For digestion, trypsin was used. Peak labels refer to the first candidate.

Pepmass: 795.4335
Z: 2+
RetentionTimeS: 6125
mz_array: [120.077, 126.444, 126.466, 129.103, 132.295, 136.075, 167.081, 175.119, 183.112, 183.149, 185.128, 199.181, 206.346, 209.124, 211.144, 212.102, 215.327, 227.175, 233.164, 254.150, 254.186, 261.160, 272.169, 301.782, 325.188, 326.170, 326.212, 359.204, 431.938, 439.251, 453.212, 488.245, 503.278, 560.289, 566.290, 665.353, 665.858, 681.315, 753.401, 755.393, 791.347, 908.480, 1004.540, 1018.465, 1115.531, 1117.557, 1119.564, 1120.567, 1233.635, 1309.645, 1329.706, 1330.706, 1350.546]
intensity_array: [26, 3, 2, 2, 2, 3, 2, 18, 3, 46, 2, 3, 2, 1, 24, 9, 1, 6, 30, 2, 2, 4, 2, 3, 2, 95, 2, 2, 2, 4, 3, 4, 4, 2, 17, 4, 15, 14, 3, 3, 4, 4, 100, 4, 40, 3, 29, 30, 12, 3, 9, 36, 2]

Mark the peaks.
136.075 = Y immonium; 175.119 = y1; 233.164 = a2; 261.160 = b2; 326.170 = int PLD; 453.212 = y3; 560.289 = y9²⁺; 566.290 = y4; 665.353 = y11²⁺; 681.315 = y5; 1004.540 = y8; 1119.564 = y9; 1120.567 = y9 13C; 1329.706 = y11

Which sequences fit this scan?
1. FLPLDPILDIYDR (99%)

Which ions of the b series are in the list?
b2.